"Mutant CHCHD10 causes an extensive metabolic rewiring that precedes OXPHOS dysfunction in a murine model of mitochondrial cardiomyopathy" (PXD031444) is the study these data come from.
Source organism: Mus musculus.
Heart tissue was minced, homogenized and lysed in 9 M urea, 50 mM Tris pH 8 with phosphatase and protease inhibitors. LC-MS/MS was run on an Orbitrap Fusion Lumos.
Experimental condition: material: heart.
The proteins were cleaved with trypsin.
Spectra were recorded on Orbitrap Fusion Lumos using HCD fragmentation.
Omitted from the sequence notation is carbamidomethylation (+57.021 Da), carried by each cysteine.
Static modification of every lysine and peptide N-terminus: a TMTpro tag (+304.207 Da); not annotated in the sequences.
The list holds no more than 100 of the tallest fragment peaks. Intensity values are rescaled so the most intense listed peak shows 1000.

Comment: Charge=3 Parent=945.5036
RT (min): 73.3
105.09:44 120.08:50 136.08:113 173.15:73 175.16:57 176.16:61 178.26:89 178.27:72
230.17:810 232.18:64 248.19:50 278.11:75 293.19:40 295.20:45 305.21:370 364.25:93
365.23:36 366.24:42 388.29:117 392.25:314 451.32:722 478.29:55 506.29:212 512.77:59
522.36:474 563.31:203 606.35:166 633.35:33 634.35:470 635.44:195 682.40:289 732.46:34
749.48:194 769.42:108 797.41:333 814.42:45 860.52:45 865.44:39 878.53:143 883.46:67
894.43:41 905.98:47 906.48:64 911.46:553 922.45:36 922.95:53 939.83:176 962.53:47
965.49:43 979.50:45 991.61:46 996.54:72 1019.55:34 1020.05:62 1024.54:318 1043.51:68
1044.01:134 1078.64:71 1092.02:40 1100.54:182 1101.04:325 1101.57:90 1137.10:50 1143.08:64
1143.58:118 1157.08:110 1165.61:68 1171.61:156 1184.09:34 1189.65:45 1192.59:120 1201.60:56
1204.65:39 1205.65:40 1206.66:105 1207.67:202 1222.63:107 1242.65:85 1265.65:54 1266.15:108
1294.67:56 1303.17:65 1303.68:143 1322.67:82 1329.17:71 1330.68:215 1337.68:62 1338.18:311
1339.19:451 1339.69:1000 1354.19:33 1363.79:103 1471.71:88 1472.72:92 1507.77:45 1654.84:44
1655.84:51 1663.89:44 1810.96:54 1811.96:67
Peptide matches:
- SNGAYNIFANDRESIENLAK, probability 99%
Elemental formula: C111[13C]14H198N30[15N]4O40; Mass error: +1.2 ppm; Backbone bonds with an ion: 17 of 19; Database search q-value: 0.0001; Protein's organism: Mus musculus; Residues whose order the peaks leave open: N10-D11, R12-E13
Peak labels:
mz,ion
451.32,y1 +K
522.36,y2 +A
635.44,y3 +L
749.48,y4 +N
878.53,y5 +E
991.61,y6 +I
1078.64,y7 +S
1363.79,y9 +RE
682.40,y9(2+)
1663.89,y12 +AND
1810.96,y13 +F
905.98,y13(2+)
962.53,y14(2+) +I
1019.55,y15(2+) +N
392.25,b1 +S
506.29,b2 +N
563.31,b3 +G
634.35,b4 +A
797.41,b5 +Y
911.46,b6 +N
1024.54,b7 +I
1171.61,b8 +F
1242.65,b9 +A
1471.71,b11 +ND
922.45,b14(2+) +RES
1043.51,b16(2+) +IE
1100.54,b17(2+) +N
1157.08,b18(2+) +L
1192.59,b19(2+) +A
732.46,y4-NH3
860.52,y5-H2O
894.43,b6-NH3
1092.02,b17-NH3(2+)
1184.09,b19-NH3(2+)
364.25,a1
606.35,a4
769.42,a5
883.46,a6
996.54,a7
939.83,p-NH3(3+)
278.11,int YN
120.08,Imm-F
136.08,Imm-Y
305.21,whole tag
906.48,y13(2+) M+1
922.95,b14(2+) M+1
1020.05,y15(2+) M+1
1044.01,b16(2+) M+1
1101.04,b17(2+) M+1
1472.72,b11 M+1
1811.96,y13 M+1